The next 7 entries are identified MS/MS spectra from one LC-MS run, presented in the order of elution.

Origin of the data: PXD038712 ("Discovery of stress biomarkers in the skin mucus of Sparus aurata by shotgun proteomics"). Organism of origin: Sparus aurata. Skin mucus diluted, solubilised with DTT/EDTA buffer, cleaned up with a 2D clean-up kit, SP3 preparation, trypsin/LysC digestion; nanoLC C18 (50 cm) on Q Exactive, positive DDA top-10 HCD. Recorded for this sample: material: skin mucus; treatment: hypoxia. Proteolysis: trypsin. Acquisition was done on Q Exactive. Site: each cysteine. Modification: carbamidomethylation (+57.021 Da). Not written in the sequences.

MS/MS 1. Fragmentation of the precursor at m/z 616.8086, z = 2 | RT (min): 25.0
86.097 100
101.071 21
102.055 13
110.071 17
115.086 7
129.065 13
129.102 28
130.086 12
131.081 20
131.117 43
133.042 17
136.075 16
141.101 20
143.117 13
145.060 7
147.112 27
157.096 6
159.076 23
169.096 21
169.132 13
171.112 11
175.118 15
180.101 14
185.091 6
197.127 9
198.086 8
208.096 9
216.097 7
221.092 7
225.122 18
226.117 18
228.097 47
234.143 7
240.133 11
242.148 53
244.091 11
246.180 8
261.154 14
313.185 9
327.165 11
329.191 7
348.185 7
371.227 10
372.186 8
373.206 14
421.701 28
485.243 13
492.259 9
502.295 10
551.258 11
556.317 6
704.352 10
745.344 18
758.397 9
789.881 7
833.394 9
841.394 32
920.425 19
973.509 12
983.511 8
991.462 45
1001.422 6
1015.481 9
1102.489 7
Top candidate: LQASESDLQNK (prob. 99%)
Precursor mass error: -1.5 ppm
Backbone bonds with an ion: 7 of 10
Protein: TBC1 domain family member 1 (TBC1D1, A0A671TLG7)
Precursor neutral mass: 1231.603 Da
Fragment matches:
86.097 100 L/I immonium
101.071 21 Q immonium
102.055 13 E immonium
110.071 17 unknown
115.086 7 unknown
129.065 13 unknown
129.102 28 y1-H2O
130.086 12 y1-NH3
131.081 20 unknown
131.117 43 unknown
133.042 17 unknown
136.075 16 unknown
141.101 20 unknown
143.117 13 unknown
145.060 7 unknown
147.112 27 y1
157.096 6 unknown
159.076 23 unknown
169.096 21 unknown
169.132 13 unknown
171.112 11 unknown
175.118 15 unknown
180.101 14 unknown
185.091 6 unknown
197.127 9 unknown
198.086 8 unknown
208.096 9 unknown
216.097 7 unknown
221.092 7 unknown
225.122 18 b2-NH3
226.117 18 unknown
228.097 47 unknown
234.143 7 unknown
240.133 11 unknown
242.148 53 b2
244.091 11 unknown
246.180 8 unknown
261.154 14 y2
313.185 9 b3
327.165 11 unknown
329.191 7 unknown
348.185 7 unknown
371.227 10 unknown
372.186 8 y3-NH3
373.206 14 unknown
421.701 28 unknown
485.243 13 unknown
492.259 9 unknown
502.295 10 y4
551.258 11 y10-H2O²⁺
556.317 6 unknown
704.352 10 y6
745.344 18 unknown
758.397 9 unknown
789.881 7 unknown
833.394 9 y7
841.394 32 unknown
920.425 19 y8
973.509 12 unknown
983.511 8 unknown
991.462 45 y9
1001.422 6 unknown
1015.481 9 unknown
1102.489 7 y10-NH3

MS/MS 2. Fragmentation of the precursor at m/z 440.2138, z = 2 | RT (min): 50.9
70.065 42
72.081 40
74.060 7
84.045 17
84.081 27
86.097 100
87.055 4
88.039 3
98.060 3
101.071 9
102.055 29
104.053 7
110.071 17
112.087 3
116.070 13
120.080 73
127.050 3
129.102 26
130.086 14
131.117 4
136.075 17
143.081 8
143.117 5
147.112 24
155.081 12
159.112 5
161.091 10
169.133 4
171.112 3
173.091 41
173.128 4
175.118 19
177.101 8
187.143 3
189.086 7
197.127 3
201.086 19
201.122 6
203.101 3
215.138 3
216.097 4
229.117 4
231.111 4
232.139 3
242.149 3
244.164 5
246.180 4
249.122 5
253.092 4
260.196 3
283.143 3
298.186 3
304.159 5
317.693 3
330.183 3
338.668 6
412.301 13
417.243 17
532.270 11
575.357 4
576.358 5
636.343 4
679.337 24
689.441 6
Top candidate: AEFDLER (prob. 98%)
Precursor mass error: -0.4 ppm
Backbone bonds with an ion: 5 of 6
Protein: UDP-glucose 4-epimerase (GALE, A0A671YU19)
Precursor neutral mass: 878.413 Da
Fragment matches:
70.065 42 unknown
72.081 40 unknown
74.060 7 unknown
84.045 17 E-H2O immonium
84.081 27 unknown
86.097 100 L/I immonium
87.055 4 unknown
88.039 3 D immonium
98.060 3 unknown
101.071 9 unknown
102.055 29 E immonium
104.053 7 unknown
110.071 17 unknown
112.087 3 R-NH3 immonium
116.070 13 unknown
120.080 73 F immonium
127.050 3 unknown
129.102 26 unknown
130.086 14 unknown
131.117 4 unknown
136.075 17 unknown
143.081 8 unknown
143.117 5 unknown
147.112 24 unknown
155.081 12 unknown
159.112 5 unknown
161.091 10 unknown
169.133 4 unknown
171.112 3 unknown
173.091 41 a2
173.128 4 unknown
175.118 19 y1
177.101 8 unknown
187.143 3 unknown
189.086 7 unknown
197.127 3 unknown
201.086 19 b2
201.122 6 unknown
203.101 3 unknown
215.138 3 unknown
216.097 4 unknown
229.117 4 unknown
231.111 4 unknown
232.139 3 unknown
242.149 3 unknown
244.164 5 unknown
246.180 4 unknown
249.122 5 unknown
253.092 4 unknown
260.196 3 unknown
283.143 3 unknown
298.186 3 unknown
304.159 5 y2
317.693 3 unknown
330.183 3 unknown
338.668 6 unknown
412.301 13 unknown
417.243 17 y3
532.270 11 y4
575.357 4 unknown
576.358 5 unknown
636.343 4 unknown
679.337 24 y5
689.441 6 unknown

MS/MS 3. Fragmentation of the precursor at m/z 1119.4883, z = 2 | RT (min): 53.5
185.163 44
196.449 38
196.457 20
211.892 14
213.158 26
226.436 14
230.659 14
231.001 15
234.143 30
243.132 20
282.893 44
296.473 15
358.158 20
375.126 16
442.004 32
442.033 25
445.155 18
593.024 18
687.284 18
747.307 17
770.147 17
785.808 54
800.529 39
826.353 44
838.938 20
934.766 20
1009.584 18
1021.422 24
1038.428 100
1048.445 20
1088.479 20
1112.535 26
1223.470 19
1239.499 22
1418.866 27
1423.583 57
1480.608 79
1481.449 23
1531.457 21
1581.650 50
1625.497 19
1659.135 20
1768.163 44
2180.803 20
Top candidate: VIEDAETGPSSNPDSNDFESK (prob. 90%)
Precursor mass error: +0.6 ppm
Backbone bonds with an ion: 8 of 20
Protein: Uncharacterized LOC115576412 (LOC115576412, A0A671WK44)
Precursor neutral mass: 2236.962 Da
Fragment matches:
185.163 44 a2
196.449 38 unknown
196.457 20 unknown
211.892 14 unknown
213.158 26 b2
226.436 14 unknown
230.659 14 unknown
231.001 15 unknown
234.143 30 y2
243.132 20 unknown
282.893 44 unknown
296.473 15 unknown
358.158 20 internal IED
375.126 16 unknown
442.004 32 unknown
442.033 25 unknown
445.155 18 internal EDAE
593.024 18 unknown
687.284 18 unknown
747.307 17 unknown
770.147 17 unknown
785.808 54 unknown
800.529 39 unknown
826.353 44 y7
838.938 20 unknown
934.766 20 unknown
1009.584 18 unknown
1021.422 24 unknown
1038.428 100 y9
1048.445 20 unknown
1088.479 20 unknown
1112.535 26 unknown
1223.470 19 unknown
1239.499 22 y11
1418.866 27 unknown
1423.583 57 y13
1480.608 79 y14
1481.449 23 unknown
1531.457 21 unknown
1581.650 50 y15
1625.497 19 unknown
1659.135 20 unknown
1768.163 44 unknown
2180.803 20 unknown

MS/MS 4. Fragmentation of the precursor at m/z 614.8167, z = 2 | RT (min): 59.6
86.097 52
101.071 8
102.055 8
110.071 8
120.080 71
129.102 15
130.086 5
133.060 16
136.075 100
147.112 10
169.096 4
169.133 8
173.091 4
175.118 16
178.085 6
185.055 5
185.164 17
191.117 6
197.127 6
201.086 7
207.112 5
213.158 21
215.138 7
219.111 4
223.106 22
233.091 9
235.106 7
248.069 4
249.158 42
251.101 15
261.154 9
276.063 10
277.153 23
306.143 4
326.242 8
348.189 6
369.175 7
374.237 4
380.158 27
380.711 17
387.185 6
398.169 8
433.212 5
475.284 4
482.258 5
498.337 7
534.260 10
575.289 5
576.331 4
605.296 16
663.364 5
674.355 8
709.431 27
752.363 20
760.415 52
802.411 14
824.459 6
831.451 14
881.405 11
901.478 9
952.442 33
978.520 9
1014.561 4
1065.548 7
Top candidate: YSFAPSTTINK (prob. 99%)
Precursor mass error: +4.3 ppm
Backbone bonds with an ion: 10 of 10
Protein: PDZ and LIM domain protein 7 (PDLIM7, A0A671UTD6)
Precursor neutral mass: 1227.619 Da
Fragment matches:
86.097 52 L/I immonium
101.071 8 unknown
102.055 8 unknown
110.071 8 unknown
120.080 71 F immonium
129.102 15 y1-H2O
130.086 5 y1-NH3
133.060 16 unknown
136.075 100 Y immonium
147.112 10 y1
169.096 4 internal AP
169.133 8 unknown
173.091 4 unknown
175.118 16 unknown
178.085 6 unknown
185.055 5 unknown
185.164 17 unknown
191.117 6 internal FA-CO
197.127 6 internal TI-H2O
201.086 7 unknown
207.112 5 internal SF-CO
213.158 21 unknown
215.138 7 internal TI
219.111 4 internal FA
223.106 22 a2
233.091 9 b2-H2O
235.106 7 internal SF
248.069 4 unknown
249.158 42 unknown
251.101 15 b2
261.154 9 y2
276.063 10 unknown
277.153 23 unknown
306.143 4 internal SFA
326.242 8 unknown
348.189 6 unknown
369.175 7 unknown
374.237 4 y3
380.158 27 b3-H2O
380.711 17 y7²⁺
387.185 6 internal PSTT
398.169 8 b3
433.212 5 unknown
475.284 4 y4
482.258 5 unknown
498.337 7 unknown
534.260 10 unknown
575.289 5 unknown
576.331 4 y5
605.296 16 unknown
663.364 5 y6
674.355 8 unknown
709.431 27 unknown
752.363 20 unknown
760.415 52 y7
802.411 14 unknown
824.459 6 unknown
831.451 14 y8
881.405 11 unknown
901.478 9 unknown
952.442 33 unknown
978.520 9 y9
1014.561 4 unknown
1065.548 7 y10
Probable co-eluting peptide: YLAEFATGNSR, charge 2, m/z 614.80; its peaks: y1 175.12, b2 277.15, b3 348.19, y4 433.21, y5 534.26, y6 605.30, y7 752.36, y8 881.41, y9 952.44

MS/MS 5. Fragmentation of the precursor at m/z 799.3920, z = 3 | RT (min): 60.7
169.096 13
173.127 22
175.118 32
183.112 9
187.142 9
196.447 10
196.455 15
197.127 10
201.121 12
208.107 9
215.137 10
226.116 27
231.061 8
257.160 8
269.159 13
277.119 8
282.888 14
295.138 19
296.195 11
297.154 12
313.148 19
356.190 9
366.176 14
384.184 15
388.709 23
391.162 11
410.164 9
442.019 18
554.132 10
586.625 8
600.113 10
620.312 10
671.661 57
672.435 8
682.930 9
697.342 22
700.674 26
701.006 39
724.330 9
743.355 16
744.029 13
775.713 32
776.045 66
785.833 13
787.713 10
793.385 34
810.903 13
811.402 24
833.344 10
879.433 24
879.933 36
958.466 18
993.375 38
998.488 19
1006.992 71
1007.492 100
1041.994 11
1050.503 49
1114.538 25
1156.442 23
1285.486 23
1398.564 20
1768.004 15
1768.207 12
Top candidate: APGASPSAHNISSAAVSDRPNFSR (prob. 90%)
Precursor mass error: -3.6 ppm
Backbone bonds with an ion: 12 of 23
Protein: non-specific serine/threonine protein kinase (MARK2, A0A671TRA7)
Precursor neutral mass: 2395.154 Da
Fragment matches:
169.096 13 b2
173.127 22 unknown
175.118 32 y1
183.112 9 unknown
187.142 9 unknown
196.447 10 unknown
196.455 15 unknown
197.127 10 unknown
201.121 12 unknown
208.107 9 b3-H2O
215.137 10 unknown
226.116 27 b3
231.061 8 unknown
257.160 8 unknown
269.159 13 a4
277.119 8 unknown
282.888 14 unknown
295.138 19 unknown
296.195 11 unknown
297.154 12 b4
313.148 19 internal PGAS
356.190 9 a5
366.176 14 b5-H2O
384.184 15 b5
388.709 23 y6²⁺
391.162 11 unknown
410.164 9 unknown
442.019 18 unknown
554.132 10 unknown
586.625 8 unknown
600.113 10 unknown
620.312 10 y5
671.661 57 unknown
672.435 8 unknown
682.930 9 unknown
697.342 22 y13²⁺
700.674 26 unknown
701.006 39 unknown
724.330 9 unknown
743.355 16 y22³⁺
744.029 13 unknown
775.713 32 y23³⁺
776.045 66 y23³⁺ iso1
785.833 13 unknown
787.713 10 unknown
793.385 34 prec-H2O³⁺
810.903 13 y15²⁺
811.402 24 y15²⁺ iso1
833.344 10 unknown
879.433 24 y16²⁺
879.933 36 y16²⁺ iso1
958.466 18 y18²⁺
993.375 38 unknown
998.488 19 y19-NH3²⁺
1006.992 71 y19²⁺
1007.492 100 y19²⁺ iso1
1041.994 11 y20-NH3²⁺
1050.503 49 y20²⁺
1114.538 25 y22²⁺
1156.442 23 unknown
1285.486 23 unknown
1398.564 20 unknown
1768.004 15 unknown
1768.207 12 unknown

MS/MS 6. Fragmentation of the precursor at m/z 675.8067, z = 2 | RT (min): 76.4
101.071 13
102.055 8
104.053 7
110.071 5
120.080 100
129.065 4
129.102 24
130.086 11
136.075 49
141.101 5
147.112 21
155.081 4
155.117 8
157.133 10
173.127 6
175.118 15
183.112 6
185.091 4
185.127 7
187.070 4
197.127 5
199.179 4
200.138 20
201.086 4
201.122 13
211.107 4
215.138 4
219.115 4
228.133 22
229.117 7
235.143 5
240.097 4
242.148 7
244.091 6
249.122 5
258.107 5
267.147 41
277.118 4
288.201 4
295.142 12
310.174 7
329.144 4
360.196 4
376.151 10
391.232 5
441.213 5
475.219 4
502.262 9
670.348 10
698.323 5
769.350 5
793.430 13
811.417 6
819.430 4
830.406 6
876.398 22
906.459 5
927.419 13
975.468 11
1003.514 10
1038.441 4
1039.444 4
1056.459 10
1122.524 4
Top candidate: FFEGTAEQMYK (prob. 99%)
Precursor mass error: +2.0 ppm
Backbone bonds with an ion: 6 of 10
Protein: Hydroxyacylglutathione hydrolase, mitochondrial (HAGH, A0A671YDA6)
Precursor neutral mass: 1349.599 Da
Fragment matches:
101.071 13 Q immonium
102.055 8 E immonium
104.053 7 M immonium
110.071 5 unknown
120.080 100 F immonium
129.065 4 unknown
129.102 24 y1-H2O
130.086 11 y1-NH3
136.075 49 Y immonium
141.101 5 unknown
147.112 21 y1
155.081 4 unknown
155.117 8 unknown
157.133 10 unknown
173.127 6 unknown
175.118 15 unknown
183.112 6 unknown
185.091 4 unknown
185.127 7 unknown
187.070 4 internal EG
197.127 5 unknown
199.179 4 unknown
200.138 20 unknown
201.086 4 internal AE
201.122 13 unknown
211.107 4 unknown
215.138 4 unknown
219.115 4 unknown
228.133 22 unknown
229.117 7 unknown
235.143 5 unknown
240.097 4 internal EQ-H2O
242.148 7 unknown
244.091 6 unknown
249.122 5 internal FE-CO
258.107 5 internal EQ
267.147 41 a2
277.118 4 internal FE
288.201 4 unknown
295.142 12 b2
310.174 7 y2
329.144 4 internal AEQ
360.196 4 unknown
376.151 10 unknown
391.232 5 unknown
441.213 5 y3
475.219 4 unknown
502.262 9 unknown
670.348 10 unknown
698.323 5 unknown
769.350 5 y6
793.430 13 unknown
811.417 6 unknown
819.430 4 unknown
830.406 6 unknown
876.398 22 unknown
906.459 5 unknown
927.419 13 y8
975.468 11 unknown
1003.514 10 unknown
1038.441 4 y9-H2O
1039.444 4 y9-H2O iso1
1056.459 10 y9
1122.524 4 unknown

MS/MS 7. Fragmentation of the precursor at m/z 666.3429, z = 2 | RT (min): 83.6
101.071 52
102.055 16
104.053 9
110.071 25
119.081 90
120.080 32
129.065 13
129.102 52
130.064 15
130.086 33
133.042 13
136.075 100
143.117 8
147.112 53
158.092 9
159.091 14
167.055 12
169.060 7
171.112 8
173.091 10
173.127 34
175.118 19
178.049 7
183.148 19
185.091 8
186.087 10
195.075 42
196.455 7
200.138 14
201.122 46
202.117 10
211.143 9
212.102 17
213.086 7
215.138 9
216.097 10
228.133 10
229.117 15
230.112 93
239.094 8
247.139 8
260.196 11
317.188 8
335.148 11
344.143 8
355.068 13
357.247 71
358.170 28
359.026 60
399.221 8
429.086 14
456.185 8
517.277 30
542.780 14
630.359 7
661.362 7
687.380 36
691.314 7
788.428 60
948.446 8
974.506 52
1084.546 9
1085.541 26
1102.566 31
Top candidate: TQQWTGLCPLK (prob. 99%)
Precursor mass error: +0.7 ppm
Backbone bonds with an ion: 9 of 10
Protein: Gigaxonin (GAN, A0A671XRK4)
Precursor neutral mass: 1330.671 Da
Fragment matches:
101.071 52 Q immonium
102.055 16 unknown
104.053 9 unknown
110.071 25 unknown
119.081 90 unknown
120.080 32 unknown
129.065 13 unknown
129.102 52 y1-H2O
130.064 15 unknown
130.086 33 y1-NH3
133.042 13 C(cam) immonium
136.075 100 unknown
143.117 8 internal GL-CO
147.112 53 y1
158.092 9 unknown
159.091 14 W immonium
167.055 12 unknown
169.060 7 unknown
171.112 8 internal GL
173.091 10 unknown
173.127 34 unknown
175.118 19 unknown
178.049 7 unknown
183.148 19 internal PL-CO
185.091 8 unknown
186.087 10 unknown
195.075 42 unknown
196.455 7 unknown
200.138 14 unknown
201.122 46 unknown
202.117 10 a2
211.143 9 internal PL
212.102 17 b2-H2O
213.086 7 b2-NH3
215.138 9 unknown
216.097 10 unknown
228.133 10 unknown
229.117 15 unknown
230.112 93 b2
239.094 8 unknown
247.139 8 unknown
260.196 11 y2
317.188 8 unknown
335.148 11 unknown
344.143 8 unknown
355.068 13 unknown
357.247 71 y3
358.170 28 b3
359.026 60 unknown
399.221 8 unknown
429.086 14 unknown
456.185 8 unknown
517.277 30 y4
542.780 14 y9-H2O²⁺
630.359 7 y5
661.362 7 unknown
687.380 36 y6
691.314 7 unknown
788.428 60 y7
948.446 8 unknown
974.506 52 y8
1084.546 9 y9-H2O
1085.541 26 y9-NH3
1102.566 31 y9